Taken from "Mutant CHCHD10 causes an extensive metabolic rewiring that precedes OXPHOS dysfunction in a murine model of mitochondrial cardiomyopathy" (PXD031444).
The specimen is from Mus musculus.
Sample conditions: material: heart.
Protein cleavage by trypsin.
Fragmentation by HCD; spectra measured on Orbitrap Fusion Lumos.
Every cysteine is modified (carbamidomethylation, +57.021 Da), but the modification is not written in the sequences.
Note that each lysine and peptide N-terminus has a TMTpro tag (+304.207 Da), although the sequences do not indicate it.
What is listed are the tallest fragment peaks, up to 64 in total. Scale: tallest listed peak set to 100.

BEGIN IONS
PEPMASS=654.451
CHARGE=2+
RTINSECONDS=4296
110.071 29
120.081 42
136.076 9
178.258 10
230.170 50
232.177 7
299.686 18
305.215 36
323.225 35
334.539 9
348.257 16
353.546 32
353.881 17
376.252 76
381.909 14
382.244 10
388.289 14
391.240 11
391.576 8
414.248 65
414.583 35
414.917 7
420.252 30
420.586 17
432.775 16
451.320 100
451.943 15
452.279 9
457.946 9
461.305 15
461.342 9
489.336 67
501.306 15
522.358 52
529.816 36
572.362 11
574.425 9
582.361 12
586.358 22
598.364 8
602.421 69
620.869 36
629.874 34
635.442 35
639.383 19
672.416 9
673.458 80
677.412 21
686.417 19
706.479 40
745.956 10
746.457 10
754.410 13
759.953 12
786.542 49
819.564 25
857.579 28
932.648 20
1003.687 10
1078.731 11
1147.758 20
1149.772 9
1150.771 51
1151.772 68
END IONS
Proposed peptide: ALLALAK [firm, 99%]
Mods: only the fixed ones | Elemental formula: C49[13C]14H112N10[15N]4O14 | Theoretical neutral mass: 1306.8834 Da | Share of listed intensity explained: 42% | Backbone bonds with an ion: 6 of 6 | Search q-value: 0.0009 | Stretches of unproven order: none
Fragment assignments: 451.320 = y(1) | 673.458 = b(4) | 376.252 = b(1) | 602.421 = b(3) | 489.336 = b(2) | 522.358 = y(2) | 786.542 = b(5) | 706.479 = y(4) | 305.215 = cleaved tag | 635.442 = y(3) | 857.579 = b(6) | 819.564 = y(5) | 932.648 = y(6) | 348.257 = a(1) | 574.425 = a(3) | 461.342 = a(2)